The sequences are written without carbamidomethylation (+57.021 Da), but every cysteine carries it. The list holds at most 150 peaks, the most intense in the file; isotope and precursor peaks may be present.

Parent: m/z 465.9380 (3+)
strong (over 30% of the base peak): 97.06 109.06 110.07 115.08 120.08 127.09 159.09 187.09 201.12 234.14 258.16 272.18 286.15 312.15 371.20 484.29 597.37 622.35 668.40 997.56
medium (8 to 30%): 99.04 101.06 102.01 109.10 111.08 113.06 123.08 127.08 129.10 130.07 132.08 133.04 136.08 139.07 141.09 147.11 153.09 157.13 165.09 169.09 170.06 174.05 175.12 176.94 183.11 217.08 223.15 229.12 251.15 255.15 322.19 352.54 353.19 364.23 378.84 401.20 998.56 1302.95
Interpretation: VWIDTLAILHSK
Reliability: 99%
Mods: none
Theoretical neutral mass: 1394.7922 Da
Error: -0.0 ppm
Explained intensity: 39%
Source protein: NBEA (MEDL_22140, A0A8S3RH47)
Residues: 841-852
Organism: Mytilus edulis
Measured neutral mass: 1394.792 Da
Marked peaks: [(110.07, "imm H"), (129.10, "y1-H2O"), (147.11, "y1"), (159.09, "imm W"), (234.14, "y2"), (258.16, "a2"), (286.15, "b2"), (353.19, "y3-H2O"), (364.23, "internal ILH"), (371.20, "y3"), (401.20, "internal DTLA"), (484.29, "y4"), (597.37, "y5"), (668.40, "y6"), (997.56, "y9"), (998.56, "y9 M+1")]

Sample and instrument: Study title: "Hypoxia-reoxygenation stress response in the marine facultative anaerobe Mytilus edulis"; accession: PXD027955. Sample: Mytilus edulis. Conditions of this sample: material: digestive gland mitochondria; extract: phosphoprotein enrichment; treatment: normoxic control. Protease for the digest: trypsin. Tandem mass spectra were obtained on Q Exactive.